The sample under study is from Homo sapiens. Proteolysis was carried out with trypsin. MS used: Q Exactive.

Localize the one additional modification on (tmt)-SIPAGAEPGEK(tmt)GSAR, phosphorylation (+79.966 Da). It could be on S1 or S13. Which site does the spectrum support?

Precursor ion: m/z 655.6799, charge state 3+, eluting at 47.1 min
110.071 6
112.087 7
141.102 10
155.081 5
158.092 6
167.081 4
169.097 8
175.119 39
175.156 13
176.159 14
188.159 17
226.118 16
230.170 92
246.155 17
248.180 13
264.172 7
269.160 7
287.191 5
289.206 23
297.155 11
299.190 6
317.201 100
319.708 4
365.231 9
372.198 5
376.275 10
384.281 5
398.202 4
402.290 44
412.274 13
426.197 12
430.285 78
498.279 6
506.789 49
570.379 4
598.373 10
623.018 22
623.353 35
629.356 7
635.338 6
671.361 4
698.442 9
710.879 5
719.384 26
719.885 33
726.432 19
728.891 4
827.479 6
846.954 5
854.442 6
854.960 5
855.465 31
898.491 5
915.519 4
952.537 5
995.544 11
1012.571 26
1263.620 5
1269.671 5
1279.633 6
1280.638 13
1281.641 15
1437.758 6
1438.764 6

A modification at S13 accounts for b1+ at 317.201, b2+ at 430.285 and b6+ at 726.432, whereas one at S1 does not. The site is S13, and the peptide is written (tmt)-SIPAGAEPGEK(tmt)GS(ph)AR.

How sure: 99%
Assignments: 175.12 (y1+), 246.16 (y2+), 317.20 (b1+), 430.29 (b2+), 598.37 (b4+), 726.43 (b6+), 158.09 (y1-NH3+), 372.20 (y4-H3PO4+), 365.23 (y5-H3PO4++), 915.52 (y7-H3PO4+), 1012.57 (y8-H3PO4+), 506.79 (y8-H3PO4++), 1269.67 (y11-H3PO4+), 635.34 (y11-H3PO4++), 1437.76 (y13-H3PO4+), 719.38 (y13-H3PO4++), 412.27 (b2-H2O+), 289.21 (a1+), 402.29 (a2+), 570.38 (a4+), 698.44 (a6+), 623.02 (precursor-H3PO4+++), 141.10 (int. PA-CO), 155.08 (int. PG), 169.10 (int. PA), 226.12 (int. PAG), 297.16 (int. PAGA), 426.20 (int. PAGAE), 112.09 (R-NH3 immonium), 230.17 (intact tag), 623.35 (precursor-H3PO4+++ isotope), 719.89 (y13-H3PO4++ isotope), 1438.76 (y13-H3PO4+ isotope)